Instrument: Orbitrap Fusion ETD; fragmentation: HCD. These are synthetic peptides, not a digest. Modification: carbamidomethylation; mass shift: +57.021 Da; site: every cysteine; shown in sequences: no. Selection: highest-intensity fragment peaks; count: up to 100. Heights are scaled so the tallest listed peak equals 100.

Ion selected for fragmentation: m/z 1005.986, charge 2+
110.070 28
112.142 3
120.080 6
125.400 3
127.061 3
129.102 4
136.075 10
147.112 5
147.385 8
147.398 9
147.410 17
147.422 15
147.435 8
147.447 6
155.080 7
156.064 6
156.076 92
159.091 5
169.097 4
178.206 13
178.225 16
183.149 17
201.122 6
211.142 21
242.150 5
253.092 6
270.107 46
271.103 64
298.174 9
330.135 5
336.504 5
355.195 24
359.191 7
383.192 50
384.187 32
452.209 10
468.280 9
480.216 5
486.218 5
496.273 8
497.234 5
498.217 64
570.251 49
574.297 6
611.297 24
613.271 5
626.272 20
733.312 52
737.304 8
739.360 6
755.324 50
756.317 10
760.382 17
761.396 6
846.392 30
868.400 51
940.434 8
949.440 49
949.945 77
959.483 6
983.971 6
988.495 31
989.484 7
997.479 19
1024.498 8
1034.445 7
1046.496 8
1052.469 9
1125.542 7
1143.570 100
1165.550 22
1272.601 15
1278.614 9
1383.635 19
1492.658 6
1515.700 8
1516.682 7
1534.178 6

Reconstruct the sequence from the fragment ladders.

In neutral form, the 2+ precursor at m/z 1005.986 has a mass of 2009.957 Da.

y series, C-terminal residue first, counted from water plus a proton (19.018):
y1 156.076: +137.058 = H
y2 271.103: +115.027 = D
y3 384.187: +113.084 = L/I
y 570.251: +186.064 = a gap that may be W, or A + D, or E + G (this step gives no order)
y 733.312: +163.061 = Y
y 846.392: +113.080 = L/I
y 959.483: +113.091 = L/I
y 1046.496: +87.013 = S
y 1272.601: +226.105 = a gap that may be E + P (this step gives no order)
y 1515.700: +243.099 = a gap that may be D + Q, or E + N, or G + W (this step gives no order)
Last y ion to whole peptide (MH+): 495.26 = a gap (residues unknown)

b ladder (N-terminus first), start = proton (1.007):
b2 211.142: +210.135 = a gap that may be L/I + P (this step gives no order)
b4 383.192: +172.050 = a gap that may be D + G (this step gives no order)
b5 496.273: +113.081 = L/I
b6 611.297: +115.024 = D
b7 739.360: +128.063 = Q
b8 868.400: +129.040 = E
b10 1052.469: +184.069 = a gap that may be P + S (this step gives no order)
b11 1165.550: +113.081 = L/I

Joining the ladders at b 868.400 and y 1046.496: 97.08 = P

Together the steps give <gap 210.135><gap 172.050>LDQEPSLLY<gap 186.064>LDH, with each open stretch written as its mass. L is written for L/I.

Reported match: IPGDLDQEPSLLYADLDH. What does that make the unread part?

IP weighs 210.137, for the gap of 210.135.
GD weighs 172.048, for the gap of 172.050.
AD weighs 186.064, for the gap of 186.064.
Peptide mass: 2009.958 Da (calculated).

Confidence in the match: firm, 99%
Labelled peaks:
* 110.070 = imm(H)
* 136.075 = imm(Y)
* 155.080 = int. PG
* 156.076 = y1
* 183.149 = a2
* 201.122 = int. SL
* 211.142 = b2
* 253.092 = y2-H2O
* 270.107 = int. PGD
* 271.103 = y2
* 298.174 = int. PSL
* 355.195 = a4
* 383.192 = b4
* 384.187 = y3
* 468.280 = a5
* 486.218 = int. LDQE
* 496.273 = b5
* 498.217 = int. PGDLD
* 570.251 = y5
* 611.297 = b6
* 626.272 = int. PGDLDQ
* 733.312 = y6
* 739.360 = b7
* 846.392 = y7
* 868.400 = b8
* 940.434 = y17-H2O++
* 949.440 = y17++
* 949.945 = y17++ 13C
* 959.483 = y8
* 997.479 = parent-NH3++
* 1024.498 = a10
* 1046.496 = y9
* 1052.469 = b10
* 1125.542 = y10-H2O
* 1143.570 = y10
* 1165.550 = b11
* 1272.601 = y11
* 1383.635 = y12-NH3
* 1515.700 = y13
* 1516.682 = y13 13C